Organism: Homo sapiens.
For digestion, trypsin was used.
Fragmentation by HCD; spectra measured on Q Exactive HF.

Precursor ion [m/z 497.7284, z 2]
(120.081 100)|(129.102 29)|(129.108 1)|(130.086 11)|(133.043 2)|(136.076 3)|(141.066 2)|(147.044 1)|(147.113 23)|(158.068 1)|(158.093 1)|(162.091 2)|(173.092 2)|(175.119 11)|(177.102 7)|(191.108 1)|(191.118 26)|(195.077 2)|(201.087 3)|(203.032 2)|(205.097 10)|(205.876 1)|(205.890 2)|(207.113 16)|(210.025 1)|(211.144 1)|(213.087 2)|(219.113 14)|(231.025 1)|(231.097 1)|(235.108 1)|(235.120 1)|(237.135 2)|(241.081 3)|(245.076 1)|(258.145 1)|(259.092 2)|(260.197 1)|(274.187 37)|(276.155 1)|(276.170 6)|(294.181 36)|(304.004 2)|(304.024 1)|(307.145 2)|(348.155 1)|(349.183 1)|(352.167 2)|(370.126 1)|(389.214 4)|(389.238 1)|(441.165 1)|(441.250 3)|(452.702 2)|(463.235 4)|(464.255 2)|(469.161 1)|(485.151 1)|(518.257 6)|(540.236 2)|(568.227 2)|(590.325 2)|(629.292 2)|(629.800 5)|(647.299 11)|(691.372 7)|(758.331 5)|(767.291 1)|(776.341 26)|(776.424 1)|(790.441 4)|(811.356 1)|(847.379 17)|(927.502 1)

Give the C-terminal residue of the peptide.
Arginine (R)

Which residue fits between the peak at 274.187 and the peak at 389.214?
Here the gap is 115.027, a match for aspartate (D) with its residue mass of 115.027.

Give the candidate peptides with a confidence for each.
- FAEEEDVR | almost certain

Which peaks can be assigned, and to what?
y1 at 175.119, y2 at 274.187, y3 at 389.214, y4 at 518.257, y5 at 647.299, y6 at 776.341, y7 at 847.379, b2 at 219.113, b3 at 348.155, y1-NH3 at 158.093, y5-H2O at 629.292, y6-H2O at 758.331, a2 at 191.118, int(AE-CO) at 173.092, int(AE) at 201.087, int(EE-CO) at 231.097, int(EE-H2O) at 241.081, int(ED) at 245.076, int(EE) at 259.092, imm F at 120.081